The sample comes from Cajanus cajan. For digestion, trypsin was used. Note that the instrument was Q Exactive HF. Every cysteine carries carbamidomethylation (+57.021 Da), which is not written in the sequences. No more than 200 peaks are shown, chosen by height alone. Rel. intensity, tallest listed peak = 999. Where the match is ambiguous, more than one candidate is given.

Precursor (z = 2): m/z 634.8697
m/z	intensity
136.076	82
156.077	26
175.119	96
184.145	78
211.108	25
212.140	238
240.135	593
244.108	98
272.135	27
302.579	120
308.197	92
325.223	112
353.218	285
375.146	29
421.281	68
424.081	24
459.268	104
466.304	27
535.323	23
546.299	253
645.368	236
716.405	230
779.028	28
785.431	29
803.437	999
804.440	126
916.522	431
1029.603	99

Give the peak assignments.
175.119 y1, 212.140 a2, 240.135 b2, 325.223 a3, 353.218 b3, 459.268 y4, 466.304 b4, 535.323 b5-H2O, 716.405 y6, 785.431 y7-H2O, 803.437 y7, 804.440 y7 iso1, 916.522 y8, 1029.603 y9

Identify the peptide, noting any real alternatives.
[Gln->pyro-Glu]-QKILSKEQGVR
Est. probability: 99%

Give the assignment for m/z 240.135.
m/z 240.135 is assigned as b2, that is, the first 2 residues (QK), charge 1+.